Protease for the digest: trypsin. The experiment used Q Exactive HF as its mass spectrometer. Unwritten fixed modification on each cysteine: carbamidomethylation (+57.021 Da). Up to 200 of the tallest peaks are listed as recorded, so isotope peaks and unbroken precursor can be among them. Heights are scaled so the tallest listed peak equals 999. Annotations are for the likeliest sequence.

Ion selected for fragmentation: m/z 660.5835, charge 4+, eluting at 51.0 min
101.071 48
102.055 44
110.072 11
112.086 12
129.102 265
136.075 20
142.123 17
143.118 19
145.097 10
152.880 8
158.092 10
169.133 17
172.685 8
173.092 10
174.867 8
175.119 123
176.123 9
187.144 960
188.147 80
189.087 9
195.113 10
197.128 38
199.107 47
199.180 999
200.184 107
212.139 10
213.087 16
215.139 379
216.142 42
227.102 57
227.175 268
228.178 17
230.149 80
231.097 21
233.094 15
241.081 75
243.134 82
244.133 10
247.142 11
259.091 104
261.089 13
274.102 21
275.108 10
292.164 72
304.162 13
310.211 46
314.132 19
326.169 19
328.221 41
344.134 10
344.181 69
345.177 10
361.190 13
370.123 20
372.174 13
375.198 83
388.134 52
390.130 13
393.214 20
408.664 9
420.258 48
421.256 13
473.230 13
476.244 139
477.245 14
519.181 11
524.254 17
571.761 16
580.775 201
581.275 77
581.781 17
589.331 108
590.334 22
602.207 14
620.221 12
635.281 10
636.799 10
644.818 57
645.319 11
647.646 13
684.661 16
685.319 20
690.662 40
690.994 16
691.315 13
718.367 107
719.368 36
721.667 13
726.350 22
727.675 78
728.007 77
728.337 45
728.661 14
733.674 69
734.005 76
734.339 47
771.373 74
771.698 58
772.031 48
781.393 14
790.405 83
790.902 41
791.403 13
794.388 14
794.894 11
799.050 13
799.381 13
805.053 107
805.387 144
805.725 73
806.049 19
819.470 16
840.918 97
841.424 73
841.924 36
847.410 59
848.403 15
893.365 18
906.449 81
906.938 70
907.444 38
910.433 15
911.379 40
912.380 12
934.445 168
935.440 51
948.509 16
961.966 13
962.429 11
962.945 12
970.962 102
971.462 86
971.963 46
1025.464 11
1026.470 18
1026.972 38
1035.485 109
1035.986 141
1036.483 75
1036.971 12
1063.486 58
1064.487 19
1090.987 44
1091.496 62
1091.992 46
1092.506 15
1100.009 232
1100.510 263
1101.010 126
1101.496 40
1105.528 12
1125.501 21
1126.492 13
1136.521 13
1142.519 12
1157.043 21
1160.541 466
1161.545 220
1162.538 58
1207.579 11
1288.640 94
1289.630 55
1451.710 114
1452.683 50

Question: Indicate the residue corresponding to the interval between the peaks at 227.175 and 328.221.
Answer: The gap equals 101.046 and corresponds to threonine (T), which has a residue mass of 101.048.

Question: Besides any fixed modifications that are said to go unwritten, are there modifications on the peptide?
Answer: No, none.

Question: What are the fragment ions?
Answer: 175.119 = y(1) +R; 304.162 = y(2) +E; 375.198 = y(3) +A; 476.244 = y(4) +T; 589.331 = y(5) +L; 718.367 = y(6) +E; 847.410 = y(7) +E; 934.445 = y(8) +S; 1063.486 = y(9) +E; 1160.541 = y(10) +P; 580.775 = y(10)^2; 1288.640 = y(11) +K; 644.818 = y(11)^2; 1451.710 = y(12) +Y; 726.350 = y(12)^2; 790.405 = y(13)^2 +K; 840.918 = y(14)^2 +T; 906.449 = y(15)^2 +M; 970.962 = y(16)^2 +E; 647.646 = y(16)^3; 1035.485 = y(17)^2 +E; 690.662 = y(17)^3; 1100.009 = y(18)^2 +E; 733.674 = y(18)^3; 771.373 = y(19)^3 +L; 805.053 = y(20)^3 +T; 227.175 = b(2) +LI; 328.221 = b(3) +T; 158.092 = y(1)-NH3; 1142.519 = y(10)-H2O; 571.761 = y(10)-H2O^2; 781.393 = y(13)-H2O^2; 961.966 = y(16)-H2O^2; 1026.470 = y(17)-H2O^2; 1026.972 = y(17)-NH3^2; 1090.987 = y(18)-H2O^2; 310.211 = b(3)-H2O; 199.180 = a(2); 145.097 = int(TA-CO); 173.092 = int(TA); 187.144 = int(IT-CO); 197.128 = int(IT-H2O); 199.107 = int(PE-CO); 212.139 = int(TK-H2O); 215.139 = int(IT); 227.102 = int(PE); 230.149 = int(TK); 231.097 = int(EE-CO); 233.094 = int(MT); 241.081 = int(EE-H2O); 243.134 = int(LE); 259.091 = int(EE); 261.089 = int(EM); 292.164 = int(KY); 314.132 = int(PES); 326.169 = int(TLE-H2O); 344.181 = int(TLE); 361.190 = int(MTK); 370.123 = int(EEE-H2O); 372.174 = int(LEE); 388.134 = int(EEE); 390.130 = int(EEM); 393.214 = int(TKY); 420.258 = int(KYK); 524.254 = int(MTKY); 102.055 = imm(E); 112.086 = imm(R-NH3); 136.075 = imm(Y); 176.123 = y(1) iso1; 188.147 = int(IT-CO) iso1; 200.184 = a(2) iso1; 216.142 = int(IT) iso1; 228.178 = b(2) iso1; 477.245 = y(4) iso1; 581.275 = y(10)^2 iso1; 581.781 = y(10)^2 iso2; 590.334 = y(5) iso1; 645.319 = y(11)^2 iso1; 690.994 = y(17)^3 iso1; 719.368 = y(6) iso1; 734.005 = y(18)^3 iso1; 734.339 = y(18)^3 iso2; 790.902 = y(13)^2 iso1; 791.403 = y(13)^2 iso2; 805.387 = y(20)^3 iso1; 805.725 = y(20)^3 iso2; 841.424 = y(14)^2 iso1; 841.924 = y(14)^2 iso2; 935.440 = y(8) iso1; 971.462 = y(16)^2 iso1; 971.963 = y(16)^2 iso2; 1035.986 = y(17)^2 iso1; 1036.483 = y(17)^2 iso2; 1064.487 = y(9) iso1; 1091.496 = y(18)-H2O^2 iso1; 1091.992 = y(18)-H2O^2 iso2; 1100.510 = y(18)^2 iso1; 1101.010 = y(18)^2 iso2; 1161.545 = y(10) iso1

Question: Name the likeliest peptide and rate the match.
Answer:
1. LITLEEEMTKYKPESEELTAER (0.99)